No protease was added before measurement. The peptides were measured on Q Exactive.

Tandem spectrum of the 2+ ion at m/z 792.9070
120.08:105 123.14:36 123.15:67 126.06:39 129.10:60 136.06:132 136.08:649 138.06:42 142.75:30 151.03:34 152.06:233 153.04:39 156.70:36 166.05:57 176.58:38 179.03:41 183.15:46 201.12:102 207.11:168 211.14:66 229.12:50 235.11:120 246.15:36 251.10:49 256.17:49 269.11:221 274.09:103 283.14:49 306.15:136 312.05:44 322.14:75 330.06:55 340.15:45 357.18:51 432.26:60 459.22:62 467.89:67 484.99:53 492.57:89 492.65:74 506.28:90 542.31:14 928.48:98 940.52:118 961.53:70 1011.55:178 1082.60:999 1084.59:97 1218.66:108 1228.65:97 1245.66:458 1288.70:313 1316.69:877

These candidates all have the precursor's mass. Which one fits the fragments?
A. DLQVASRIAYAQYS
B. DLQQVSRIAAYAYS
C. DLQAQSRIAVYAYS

Answer: B

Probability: 0.98
Fragment ions:
136.08: immonium Y
201.12: a2
207.11: internal AY-CO
229.12: b2
235.11: internal AY
251.10: y2-H2O
256.17: internal IAA
269.11: y2
306.15: internal AAY
322.14: y3-H2O
340.15: y3
357.18: b3
506.28: b9 2+
940.52: b8
1011.55: b9
1082.60: b10
1228.65: y11
1245.66: b11
1288.70: a12
1316.69: b12